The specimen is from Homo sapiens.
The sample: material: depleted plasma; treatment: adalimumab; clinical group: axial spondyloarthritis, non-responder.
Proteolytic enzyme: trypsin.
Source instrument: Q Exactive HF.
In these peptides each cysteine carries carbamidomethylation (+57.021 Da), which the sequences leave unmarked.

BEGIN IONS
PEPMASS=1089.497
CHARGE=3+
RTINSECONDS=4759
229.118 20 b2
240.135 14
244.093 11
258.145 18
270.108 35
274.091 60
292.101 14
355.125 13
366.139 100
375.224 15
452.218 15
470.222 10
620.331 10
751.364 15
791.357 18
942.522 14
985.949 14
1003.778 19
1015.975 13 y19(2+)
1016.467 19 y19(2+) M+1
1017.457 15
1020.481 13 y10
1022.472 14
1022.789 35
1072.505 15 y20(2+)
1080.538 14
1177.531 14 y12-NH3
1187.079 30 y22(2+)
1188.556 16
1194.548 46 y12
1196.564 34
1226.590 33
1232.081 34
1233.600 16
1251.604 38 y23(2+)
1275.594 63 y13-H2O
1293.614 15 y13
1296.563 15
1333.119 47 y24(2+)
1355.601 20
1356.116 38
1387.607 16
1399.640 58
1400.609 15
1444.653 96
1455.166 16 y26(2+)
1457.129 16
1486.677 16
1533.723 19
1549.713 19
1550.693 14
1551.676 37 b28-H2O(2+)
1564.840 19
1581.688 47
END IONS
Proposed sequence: DIEN[Deamidated]Q[Deamidated]YETQITQIEHEVSSSGQEVQSSAK
Certainty: 50%
Could also be: DIEN[Deamidated]QYETQITQIEHEVSSSGQEVQSSAK with an M+1 precursor (confidence 30%); anything else (confidence 20%)
The 1 Da shift has two readings: isotope or deamidation.
From protein: Keratin, type I cytoskeletal 9 (KRT9, P35527); Protein positions: 340-368; Protein's organism: Homo sapiens; Neutral mass: 3265.469 Da